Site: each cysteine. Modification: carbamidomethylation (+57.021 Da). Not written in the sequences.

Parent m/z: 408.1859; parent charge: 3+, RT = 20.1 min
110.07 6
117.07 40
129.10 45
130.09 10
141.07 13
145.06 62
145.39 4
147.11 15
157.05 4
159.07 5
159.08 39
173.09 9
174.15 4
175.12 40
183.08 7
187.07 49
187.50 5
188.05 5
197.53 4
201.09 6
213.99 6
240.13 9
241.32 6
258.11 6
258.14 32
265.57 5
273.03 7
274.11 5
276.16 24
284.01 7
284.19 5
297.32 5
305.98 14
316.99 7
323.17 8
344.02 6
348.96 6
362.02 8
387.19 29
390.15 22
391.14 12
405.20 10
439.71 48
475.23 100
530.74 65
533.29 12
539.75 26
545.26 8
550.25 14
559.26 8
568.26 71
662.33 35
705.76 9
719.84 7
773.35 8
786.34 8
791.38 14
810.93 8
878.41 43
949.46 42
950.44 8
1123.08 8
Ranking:
* SGEASEEKEEK [99%]
PTMs: none
Elemental formula: C48H79N13O24
Theoretical neutral mass: 1221.5361 Da
Error: -0.2 ppm
Protein: Protein phosphatase 1 regulatory subunit 15A (PPP1R15A, O75807)
Location: 264-274
Species: Homo sapiens
Measured neutral mass: 1221.536 Da
Order taken from the database: none
Assigned peaks:
y1	147.11
y2	276.16
y3	405.20
y4	533.29
y5	662.33
y6	791.38
y7	878.41
y7++	439.71
y8	949.46
y8++	475.23
y9++	539.75
y10++	568.26
b2	145.06
b3	274.11
y1-H2O	129.10
y1-NH3	130.09
y2-H2O	258.14
y3-H2O	387.19
y9-H2O++	530.74
y10-H2O++	559.26
a2	117.07
int(AS-H2O)	141.07
int(AS)	159.08
int(EA-CO)	173.09
int(EA-H2O)	183.08
int(GE)	187.07
int(EA)	201.09

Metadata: Source organism: Homo sapiens. Proteins were digested with trypsin. Fragmentation method: HCD.